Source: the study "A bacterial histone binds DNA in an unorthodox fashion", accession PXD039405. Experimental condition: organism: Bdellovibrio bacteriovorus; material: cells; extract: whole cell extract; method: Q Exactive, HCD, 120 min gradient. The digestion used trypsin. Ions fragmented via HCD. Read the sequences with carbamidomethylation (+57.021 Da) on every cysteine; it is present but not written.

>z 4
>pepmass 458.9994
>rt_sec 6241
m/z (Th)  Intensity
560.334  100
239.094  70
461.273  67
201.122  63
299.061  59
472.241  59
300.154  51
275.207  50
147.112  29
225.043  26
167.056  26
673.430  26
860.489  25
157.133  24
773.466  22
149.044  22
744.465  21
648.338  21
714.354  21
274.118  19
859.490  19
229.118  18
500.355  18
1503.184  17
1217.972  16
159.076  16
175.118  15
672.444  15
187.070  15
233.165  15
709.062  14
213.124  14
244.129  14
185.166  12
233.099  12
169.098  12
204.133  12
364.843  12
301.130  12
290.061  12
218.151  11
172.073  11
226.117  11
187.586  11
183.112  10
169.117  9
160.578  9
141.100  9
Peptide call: KVEDAGNFLDALVADKK
Confidence: 99%
Monoisotopic mass: 1831.9680 Da | Share of listed intensity explained: 38% | Bond coverage: 9 of 16 | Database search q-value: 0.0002 | Source protein: Outer membrane protein (Bd2767, Q6MJK8) | Species: Bdellovibrio bacteriovorus | Observed mass: 1831.968 Da
Peak assignments:
ion	m/z
y1	147.11
y2	275.21
LDA internal	300.15
y4	461.27
b4	472.24
y5	560.33
y6	673.43
b7	714.35
y7	744.47
y8	859.49